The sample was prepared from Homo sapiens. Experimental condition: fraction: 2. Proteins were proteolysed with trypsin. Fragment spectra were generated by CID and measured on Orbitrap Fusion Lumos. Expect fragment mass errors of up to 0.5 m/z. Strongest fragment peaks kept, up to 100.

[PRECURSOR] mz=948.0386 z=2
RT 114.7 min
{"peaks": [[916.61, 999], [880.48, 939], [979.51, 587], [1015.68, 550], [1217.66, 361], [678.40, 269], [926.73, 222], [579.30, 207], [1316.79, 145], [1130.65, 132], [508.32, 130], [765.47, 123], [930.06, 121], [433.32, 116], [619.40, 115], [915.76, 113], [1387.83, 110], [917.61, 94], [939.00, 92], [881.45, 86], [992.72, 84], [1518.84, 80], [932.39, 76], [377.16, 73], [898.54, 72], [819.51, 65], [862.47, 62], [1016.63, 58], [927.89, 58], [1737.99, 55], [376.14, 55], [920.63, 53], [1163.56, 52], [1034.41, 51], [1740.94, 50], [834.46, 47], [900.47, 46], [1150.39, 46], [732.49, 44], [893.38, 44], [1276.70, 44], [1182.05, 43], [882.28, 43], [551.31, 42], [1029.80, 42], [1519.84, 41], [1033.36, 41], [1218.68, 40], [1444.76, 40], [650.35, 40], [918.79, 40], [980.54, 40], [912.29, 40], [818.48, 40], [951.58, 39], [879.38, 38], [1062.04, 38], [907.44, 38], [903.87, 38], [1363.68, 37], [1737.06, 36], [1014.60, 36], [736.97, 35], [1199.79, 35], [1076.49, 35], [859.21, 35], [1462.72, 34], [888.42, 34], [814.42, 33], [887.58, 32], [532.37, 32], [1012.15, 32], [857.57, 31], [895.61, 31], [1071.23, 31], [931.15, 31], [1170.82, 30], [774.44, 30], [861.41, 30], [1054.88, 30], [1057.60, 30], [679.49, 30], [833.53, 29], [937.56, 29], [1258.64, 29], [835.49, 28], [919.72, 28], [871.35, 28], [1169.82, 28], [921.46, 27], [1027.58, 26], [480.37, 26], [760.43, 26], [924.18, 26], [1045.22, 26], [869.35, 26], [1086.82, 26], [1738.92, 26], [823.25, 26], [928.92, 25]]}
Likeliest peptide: (tmt)-FMAVSDVPSLSVGK(tmt)
Conf.: 99%
Also possible: n/a
Modifications: a TMT 6/10/11-plex tag on the N-terminus and a TMT 6/10/11-plex tag on K14
Molecular formula: C80[13C]8H145N17[15N]2O24S
Calculated monoisotopic mass: 1894.0640 Da
Share of listed intensity explained: 70%
Source protein: Focadhesin (FOCAD, Q5VW36)
Protein's organism: Homo sapiens
Precursor neutral mass: 1894.063 Da
Order not fixed by the main ion series: none
Fragment ions:
  377.16 b1
  433.32 y2
  480.37 a2
  508.32 b2
  532.37 y3
  551.31 a3
  579.30 b3
  619.40 y4
  678.40 b4
  679.49 b4 M+1
  732.49 y5
  765.47 b5
  819.51 y6
  862.47 b6-H2O
  880.48 b6
  881.45 b6 M+1
  898.54 y7-H2O
  916.61 y7
  917.61 y7 M+1
  939.00 p-H2O(2+)
  951.58 a7
  979.51 b7
  980.54 b7 M+1
  1015.68 y8
  1016.63 y8 M+1
  1076.49 b8
  1130.65 y9
  1163.56 b9
  1199.79 y10-H2O
  1217.66 y10
  1218.68 y10 M+1
  1258.64 b10-H2O
  1276.70 b10
  1316.79 y11
  1363.68 b11
  1387.83 y12
  1444.76 b12-H2O
  1462.72 b12
  1518.84 y13
  1519.84 b13